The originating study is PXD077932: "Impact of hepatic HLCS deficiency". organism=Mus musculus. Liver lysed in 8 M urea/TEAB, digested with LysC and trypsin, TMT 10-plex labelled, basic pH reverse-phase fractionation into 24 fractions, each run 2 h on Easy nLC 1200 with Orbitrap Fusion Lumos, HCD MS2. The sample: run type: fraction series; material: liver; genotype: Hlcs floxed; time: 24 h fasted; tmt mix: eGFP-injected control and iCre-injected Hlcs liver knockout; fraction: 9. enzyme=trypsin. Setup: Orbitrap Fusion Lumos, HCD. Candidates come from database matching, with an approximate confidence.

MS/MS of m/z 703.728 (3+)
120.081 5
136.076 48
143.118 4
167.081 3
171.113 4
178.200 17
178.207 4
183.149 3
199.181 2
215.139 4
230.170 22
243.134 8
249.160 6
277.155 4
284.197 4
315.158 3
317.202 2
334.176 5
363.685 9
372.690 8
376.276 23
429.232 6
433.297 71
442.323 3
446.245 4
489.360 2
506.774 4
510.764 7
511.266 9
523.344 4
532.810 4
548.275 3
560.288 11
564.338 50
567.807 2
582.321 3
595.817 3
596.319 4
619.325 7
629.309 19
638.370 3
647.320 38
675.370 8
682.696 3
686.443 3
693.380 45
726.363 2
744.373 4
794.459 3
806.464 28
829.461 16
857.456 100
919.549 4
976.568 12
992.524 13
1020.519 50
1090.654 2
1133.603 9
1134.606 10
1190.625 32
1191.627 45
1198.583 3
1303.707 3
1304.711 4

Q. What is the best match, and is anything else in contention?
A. [TMT6plex]-SENSPLYIGILEMGK[TMT6plex]
Est. probability: 0.99

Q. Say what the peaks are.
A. 136.076 = Y immonium, 143.118 = internal IG-CO, 171.113 = internal IG, 215.139 = internal LE-CO, 230.170 = cleaved tag, 243.134 = internal LE, 249.160 = internal LY-CO, 277.155 = internal LY, 284.197 = internal IGI, 317.202 = b(1), 334.176 = internal YIG, 376.276 = y(1), 433.297 = y(2), 446.245 = b(2), 560.288 = b(3), 564.338 = y(3), 619.325 = a(4), 629.309 = b(4)-H2O, 647.320 = b(4), 675.370 = y(4)-H2O, 693.380 = y(4), 726.363 = b(5)-H2O, 744.373 = b(5), 806.464 = y(5), 829.461 = a(6), 857.456 = b(6), 919.549 = y(6), 976.568 = y(7), 992.524 = a(7), 1020.519 = b(7), 1133.603 = b(8), 1134.606 = b(8) M+1, 1190.625 = b(9), 1191.627 = b(9) M+1, 1303.707 = b(10), 1304.711 = b(10) M+1